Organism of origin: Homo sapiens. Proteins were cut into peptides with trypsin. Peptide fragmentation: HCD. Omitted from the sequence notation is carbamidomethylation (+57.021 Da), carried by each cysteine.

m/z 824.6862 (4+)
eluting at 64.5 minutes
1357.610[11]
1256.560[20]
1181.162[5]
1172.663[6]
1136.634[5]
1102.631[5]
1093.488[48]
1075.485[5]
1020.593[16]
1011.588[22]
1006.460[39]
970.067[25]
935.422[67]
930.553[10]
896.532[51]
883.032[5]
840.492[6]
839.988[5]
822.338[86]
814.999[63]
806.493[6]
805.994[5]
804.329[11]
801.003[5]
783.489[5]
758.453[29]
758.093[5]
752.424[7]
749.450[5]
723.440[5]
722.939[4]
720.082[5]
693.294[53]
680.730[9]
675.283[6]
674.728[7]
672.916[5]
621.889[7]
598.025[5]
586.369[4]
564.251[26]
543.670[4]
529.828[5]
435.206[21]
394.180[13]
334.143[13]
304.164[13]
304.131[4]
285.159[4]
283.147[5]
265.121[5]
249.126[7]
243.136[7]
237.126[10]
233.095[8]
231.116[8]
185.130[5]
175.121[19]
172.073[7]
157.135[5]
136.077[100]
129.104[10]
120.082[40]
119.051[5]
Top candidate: GNIKKELFKLATTALYFTYSALEEEMER
Confidence: firm
Next best: none in contention
Mods: none; Calculated mass: 3294.6846 Da; Precursor error: +9.4 ppm; Intensity explained: 88%; Bond coverage: 21 of 27; Protein match: Heme oxygenase 2 (HMOX2, P30519); Organism: Homo sapiens; Precursor neutral mass: 3294.716 Da; Residues the ladder does not order: G1-N2, K4-F8
Marked peaks:
imm Y 136.077
y_6 822.338
y_7 935.422
b_15²⁺ 814.999
y_5 693.294
b_16²⁺ 896.532
y_9 1093.488
imm F 120.082
y_8 1006.460
b_14²⁺ 758.453
y_4 564.251
b_17²⁺ 970.067
b_18-H2O²⁺ 1011.588
y_3 435.206
y_10 1256.560
y_1 175.121
b_18²⁺ 1020.593
y_2 304.164
y_6-H2O 804.329
y_11 1357.610
internal TY-CO 237.126
b_8 930.553
b_18³⁺ 680.730
internal FT-H2O 231.116
internal EL 243.136
b_11²⁺ 621.889
b_2 172.073
internal FT 249.126
b_15-NH3²⁺ 806.493
y_5-H2O 675.283
b_16³⁺ 598.025
internal LA-CO 157.135
y_9-H2O 1075.485
internal LA 185.130
b_9²⁺ 529.828
b_20-H2O²⁺ 1136.634
b_15-H2O²⁺ 805.994
b_21²⁺ 1181.162
internal TY 265.121
b_13²⁺ M+1 723.440
b_14-H2O²⁺ 749.450
b_3 285.159
b_10²⁺ 586.369
b_15³⁺ 543.670
b_13²⁺ 722.939